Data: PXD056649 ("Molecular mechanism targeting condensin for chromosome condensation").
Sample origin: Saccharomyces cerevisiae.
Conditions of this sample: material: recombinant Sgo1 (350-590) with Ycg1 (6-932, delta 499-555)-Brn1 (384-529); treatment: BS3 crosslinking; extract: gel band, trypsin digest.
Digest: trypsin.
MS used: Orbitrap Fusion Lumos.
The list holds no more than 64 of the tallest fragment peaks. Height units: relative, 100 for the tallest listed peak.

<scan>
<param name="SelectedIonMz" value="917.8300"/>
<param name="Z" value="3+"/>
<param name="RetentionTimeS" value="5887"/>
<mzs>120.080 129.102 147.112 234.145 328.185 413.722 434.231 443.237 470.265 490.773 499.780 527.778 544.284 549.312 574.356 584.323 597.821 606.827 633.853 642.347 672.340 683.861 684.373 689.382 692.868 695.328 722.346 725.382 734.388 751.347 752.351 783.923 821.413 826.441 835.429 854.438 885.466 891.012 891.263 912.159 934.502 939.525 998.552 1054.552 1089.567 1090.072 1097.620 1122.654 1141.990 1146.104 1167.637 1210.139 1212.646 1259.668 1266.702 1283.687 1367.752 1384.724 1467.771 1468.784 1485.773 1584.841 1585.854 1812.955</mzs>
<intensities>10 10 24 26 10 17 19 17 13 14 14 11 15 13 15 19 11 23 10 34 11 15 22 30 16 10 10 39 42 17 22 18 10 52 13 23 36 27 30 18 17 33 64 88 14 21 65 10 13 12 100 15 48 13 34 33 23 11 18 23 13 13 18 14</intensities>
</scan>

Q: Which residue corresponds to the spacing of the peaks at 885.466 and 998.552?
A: Gap of 113.086 observed, consistent with residue mass 113.084 for leucine or isoleucine (L/I).

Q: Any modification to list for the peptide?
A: None.

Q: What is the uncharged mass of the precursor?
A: The calculation (m/z − 1.00728) × 3 returns 2750.468 Da.

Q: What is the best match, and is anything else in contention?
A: MRRPSEKLVDATTVIDIHDLQVSK - high, 99%

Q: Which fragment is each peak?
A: 1167.637 (y10), 1054.552 (y9), 1097.620 (b9), 998.552 (b8), 826.441 (y7), 1212.646 (b10), 734.388 (b13-H2O++), 885.466 (b7), 642.347 (b11++), 1266.702 (y11), 1283.687 (b11), 939.525 (y8), 689.382 (y6), 234.145 (y2), 147.112 (y1), 606.827 (b10++), 1367.752 (y12), 1468.784 (y13), 684.373 (y12++), 1090.072 (b19++ M+1), 584.323 (y10++), 434.231 (b7-H2O++), 1467.771 (b13-H2O), 783.923 (b14-H2O++), 912.159 (prec-NH3+++), 1585.854 (b14 M+1), 413.722 (y7++), 443.237 (b7++), 692.868 (b12++), 683.861 (b12-H2O++), 574.356 (y5), 1210.139 (b21++), 499.780 (b8++), 1812.955 (b16), 490.773 (b8-H2O++), 1089.567 (b19++), 1485.773 (b13), 470.265 (y8++), 549.312 (b9++), 1259.668 (b22++), 1584.841 (b14), 1146.104 (b20++), 1384.724 (b12), 597.821 (b10-H2O++), 527.778 (y9++), 633.853 (y11++), 129.102 (y1-H2O), 328.185 (LVD internal)

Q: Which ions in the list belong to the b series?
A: b7, b8, b9, b10, b11, b12, b13, b14, b16, b19, b20, b21 and b22.

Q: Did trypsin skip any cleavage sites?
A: Cleavage did not occur after R2 and K7; the total is 2.

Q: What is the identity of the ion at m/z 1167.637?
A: mz=1167.637; ion=y10; description=the last 10 residues (IDIHDLQVSK), charge 1+